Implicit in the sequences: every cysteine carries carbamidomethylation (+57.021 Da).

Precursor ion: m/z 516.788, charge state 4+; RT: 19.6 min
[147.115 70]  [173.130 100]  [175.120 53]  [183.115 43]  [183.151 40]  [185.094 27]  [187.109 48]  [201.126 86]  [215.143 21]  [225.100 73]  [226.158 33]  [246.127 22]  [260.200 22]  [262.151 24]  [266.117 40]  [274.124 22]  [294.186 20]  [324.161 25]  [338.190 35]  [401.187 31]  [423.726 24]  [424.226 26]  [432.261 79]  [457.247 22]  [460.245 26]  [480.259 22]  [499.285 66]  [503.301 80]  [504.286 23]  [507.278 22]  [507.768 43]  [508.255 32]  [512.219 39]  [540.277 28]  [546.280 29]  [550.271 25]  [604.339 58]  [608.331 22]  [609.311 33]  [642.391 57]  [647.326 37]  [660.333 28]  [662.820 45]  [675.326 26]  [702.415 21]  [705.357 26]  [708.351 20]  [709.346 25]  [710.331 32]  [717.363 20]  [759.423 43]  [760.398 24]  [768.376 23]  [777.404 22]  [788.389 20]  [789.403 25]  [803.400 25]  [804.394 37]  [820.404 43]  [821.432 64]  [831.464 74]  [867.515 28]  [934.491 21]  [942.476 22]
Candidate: KDVHEITSDTAPKPDAVLK, high, 90%
Monoisotopic mass: 2063.0899 Da
Matched intensity: 12%
Bonds covered: 6 of 18
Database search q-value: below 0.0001
Protein match: AT-rich interactive domain-containing protein 4B (ARID4B, Q4LE39)
Organism: Homo sapiens
Observed mass: 2063.123 Da
Interpreted peaks: y(1) (147.115), y(2) (260.200), b(4) (480.259), b(14)^3 (507.278), b(5) (609.311), y(6) (642.391), b(6)-NH3 (705.357), b(14)^2 (760.398)

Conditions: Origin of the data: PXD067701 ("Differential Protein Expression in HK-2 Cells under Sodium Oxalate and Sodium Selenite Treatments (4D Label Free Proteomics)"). The specimen is from Homo sapiens. The proteins had been digested by trypsin. The mass spectrometer used was Q Exactive, with HCD as the fragmentation method.